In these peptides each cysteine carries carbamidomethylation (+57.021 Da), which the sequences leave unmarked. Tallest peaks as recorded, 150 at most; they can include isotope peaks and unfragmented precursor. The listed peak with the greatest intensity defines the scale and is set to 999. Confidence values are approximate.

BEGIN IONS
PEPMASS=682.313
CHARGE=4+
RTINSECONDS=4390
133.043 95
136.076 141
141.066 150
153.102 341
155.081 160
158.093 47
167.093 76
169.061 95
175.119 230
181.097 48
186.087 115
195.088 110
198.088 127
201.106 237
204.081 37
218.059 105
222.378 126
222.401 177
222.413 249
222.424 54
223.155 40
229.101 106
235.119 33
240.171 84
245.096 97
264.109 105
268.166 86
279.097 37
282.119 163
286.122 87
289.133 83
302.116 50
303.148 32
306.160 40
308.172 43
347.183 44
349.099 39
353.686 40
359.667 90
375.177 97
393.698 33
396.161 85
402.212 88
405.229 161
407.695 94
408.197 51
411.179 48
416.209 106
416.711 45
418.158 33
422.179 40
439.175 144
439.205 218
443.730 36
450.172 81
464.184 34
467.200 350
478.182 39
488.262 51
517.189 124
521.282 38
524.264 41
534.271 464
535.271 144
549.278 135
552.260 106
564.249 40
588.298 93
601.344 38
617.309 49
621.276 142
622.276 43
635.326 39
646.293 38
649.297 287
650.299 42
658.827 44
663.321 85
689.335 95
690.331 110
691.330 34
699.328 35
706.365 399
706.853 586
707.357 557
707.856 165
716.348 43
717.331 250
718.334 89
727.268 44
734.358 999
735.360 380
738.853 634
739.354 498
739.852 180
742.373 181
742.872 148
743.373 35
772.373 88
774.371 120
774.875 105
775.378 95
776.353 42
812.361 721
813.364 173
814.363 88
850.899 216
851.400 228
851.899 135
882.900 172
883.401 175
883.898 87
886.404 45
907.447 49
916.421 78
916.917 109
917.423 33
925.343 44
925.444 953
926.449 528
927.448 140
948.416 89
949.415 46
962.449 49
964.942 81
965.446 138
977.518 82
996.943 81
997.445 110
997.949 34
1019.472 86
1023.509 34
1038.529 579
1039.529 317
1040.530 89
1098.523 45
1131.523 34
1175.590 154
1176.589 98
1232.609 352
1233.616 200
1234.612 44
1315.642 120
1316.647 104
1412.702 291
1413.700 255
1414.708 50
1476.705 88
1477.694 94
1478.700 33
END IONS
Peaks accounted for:
| m/z | ion |
|---|---|
| 175.119 | y1 +R |
| 306.160 | y2 +M |
| 405.229 | y3 +V |
| 534.271 | y4 +E |
| 649.297 | y5 +D |
| 812.361 | y6 +Y |
| 925.444 | y7 +L |
| 1038.529 | y8 +I |
| 1175.590 | y9 +H |
| 588.298 | y9++ |
| 1232.609 | y10 +G |
| 690.331 | y11++ +M(+15.99) |
| 1476.705 | y12 +P |
| 738.853 | y12++ |
| 774.371 | y13++ +A |
| 882.900 | y15++ +GC |
| 948.416 | y16++ +M |
| 996.943 | y17++ +P |
| 186.087 | b2 +AN |
| 467.200 | b5 +SGH |
| 564.249 | b6 +P |
| 621.276 | b7 +G |
| 734.358 | b8 +L |
| 416.209 | b9++ +P |
| 962.449 | b10 +M |
| 1019.472 | b11 +G |
| 289.133 | y2-NH3 |
| 1315.642 | y11-CH4SO |
| 1412.702 | y12-CH4SO |
| 706.853 | y12-CH4SO++ |
| 742.373 | y13-CH4SO++ |
| 850.899 | y15-CH4SO++ |
| 916.421 | y16-CH4SO++ |
| 964.942 | y17-CH4SO++ |
| 169.061 | b2-NH3 |
| 450.172 | b5-NH3 |
| 716.348 | b8-H2O |
| 717.331 | b8-NH3 |
| 407.695 | b9-NH3++ |
| 158.093 | a2 |
| 439.205 | a5 |
| 706.365 | a8 |
| 155.081 | int. PG |
| 167.093 | int. GH-CO |
| 195.088 | int. GH |
| 201.106 | int. PM-CO |
| 218.059 | int. GC |
| 229.101 | int. PM |
| 235.119 | int. HP |
| 245.096 | int. PM(+15.99) |
| 264.109 | int. SGH-H2O |
| 268.166 | int. PGL |
| 279.097 | int. YD |
| 282.119 | int. SGH |
| 286.122 | int. PMG |
| 302.116 | int. PM(+15.99)G |
| 308.172 | int. GHI |
| 349.099 | int. MGC |
| 396.161 | int. NSGH |
| 439.175 | int. PM(+15.99)GH |
| 517.189 | int. PMGCA |
| 552.260 | int. PM(+15.99)GHI |
| 133.043 | C(cam) immonium |
| 136.076 | Y immonium |
| 408.197 | b9-NH3++ M+1 |
| 416.711 | b9++ M+1 |
| 535.271 | y4 M+1 |
| 622.276 | b7 M+1 |
| 650.299 | y5 M+1 |
| 707.357 | y12-CH4SO++ M+1 |
| 707.856 | y12-CH4SO++ M+2 |
| 718.334 | b8-NH3 M+1 |
| 735.360 | b8 M+1 |
| 739.354 | y12++ M+1 |
| 739.852 | y12++ M+2 |
| 742.872 | y13-CH4SO++ M+1 |
| 743.373 | y13-CH4SO++ M+2 |
| 774.875 | y13++ M+1 |
| 775.378 | y13++ M+2 |
| 813.364 | y6 M+1 |
| 814.363 | y6 M+2 |
| 851.400 | y15-CH4SO++ M+1 |
| 851.899 | y15-CH4SO++ M+2 |
| 883.401 | y15++ M+1 |
| 883.898 | y15++ M+2 |
| 916.917 | y16-CH4SO++ M+1 |
| 917.423 | y16-CH4SO++ M+2 |
| 926.449 | y7 M+1 |
| 927.448 | y7 M+2 |
| 965.446 | y17-CH4SO++ M+1 |
| 997.445 | y17++ M+1 |
| 997.949 | y17++ M+2 |
| 1039.529 | y8 M+1 |
| 1040.530 | y8 M+2 |
| 1176.589 | y9 M+1 |
| 1233.616 | y10 M+1 |
| 1234.612 | y10 M+2 |
| 1316.647 | y11-CH4SO M+1 |
| 1413.700 | y12-CH4SO M+1 |
| 1414.708 | y12-CH4SO M+2 |
Peptide: ANSGHPGLPMGCAPM(+15.99)GHILYDEVMR
Probability correct: 0.99
PTMs: oxidation on M15
Elemental formula: C115H180N34O35S4
Theoretical neutral mass: 2725.2233 Da
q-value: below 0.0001
Protein: transketolase (KK1_031309, A0A151RWZ7)
Location: 103-127

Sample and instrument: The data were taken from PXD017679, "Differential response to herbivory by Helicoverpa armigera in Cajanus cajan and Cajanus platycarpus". Species sampled: Cajanus cajan. The sample: material: leaf. The protease used was trypsin. Measured on Q Exactive HF.